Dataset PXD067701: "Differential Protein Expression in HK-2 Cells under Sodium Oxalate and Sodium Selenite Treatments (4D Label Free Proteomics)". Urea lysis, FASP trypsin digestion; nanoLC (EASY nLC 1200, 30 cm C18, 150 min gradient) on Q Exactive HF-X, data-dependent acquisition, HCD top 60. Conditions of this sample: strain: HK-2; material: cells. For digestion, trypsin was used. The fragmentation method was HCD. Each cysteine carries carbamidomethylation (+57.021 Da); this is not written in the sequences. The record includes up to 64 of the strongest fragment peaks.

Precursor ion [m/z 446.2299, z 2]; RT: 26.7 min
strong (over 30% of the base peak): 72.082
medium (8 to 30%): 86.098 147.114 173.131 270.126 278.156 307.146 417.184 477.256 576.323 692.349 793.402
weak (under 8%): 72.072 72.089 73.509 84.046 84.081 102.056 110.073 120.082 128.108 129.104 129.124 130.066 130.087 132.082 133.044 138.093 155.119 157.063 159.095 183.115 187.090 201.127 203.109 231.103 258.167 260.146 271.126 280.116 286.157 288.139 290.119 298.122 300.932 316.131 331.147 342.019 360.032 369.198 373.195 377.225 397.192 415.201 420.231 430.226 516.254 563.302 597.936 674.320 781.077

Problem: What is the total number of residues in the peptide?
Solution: Its length is 7 residues.

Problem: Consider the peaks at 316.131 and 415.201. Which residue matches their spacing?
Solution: Gap: 99.070 | Match: valine (V) | Residue mass: 99.068

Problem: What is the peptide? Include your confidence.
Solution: EWVGLCK (prob. 0.98)

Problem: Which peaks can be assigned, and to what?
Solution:
Imm-V: 72.082
y4: 477.256
y2: 307.146
y5: 576.323
Imm-L/I: 86.098
y1: 147.114
b2-H2O: 298.122
b2: 316.131
y1-H2O: 129.104
a2: 288.139
Imm-W: 159.095
Imm-C(cam): 133.044
a1: 102.056
b3: 415.201
b3-H2O: 397.192
Imm-K-NH3: 84.081
int(WV): 286.157
y1-NH3: 130.087
y3: 420.231
int(GLC): 331.147
Imm-E-H2O: 84.046
y2-NH3: 290.119
y6-NH3++: 373.195

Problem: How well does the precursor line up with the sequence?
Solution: Calculated m/z 446.2233 implies an error of +14.8 ppm.

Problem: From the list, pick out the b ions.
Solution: b2 and b3.

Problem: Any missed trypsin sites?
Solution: No site was missed.

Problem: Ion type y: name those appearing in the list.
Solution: y1, y2, y3, y4 and y5.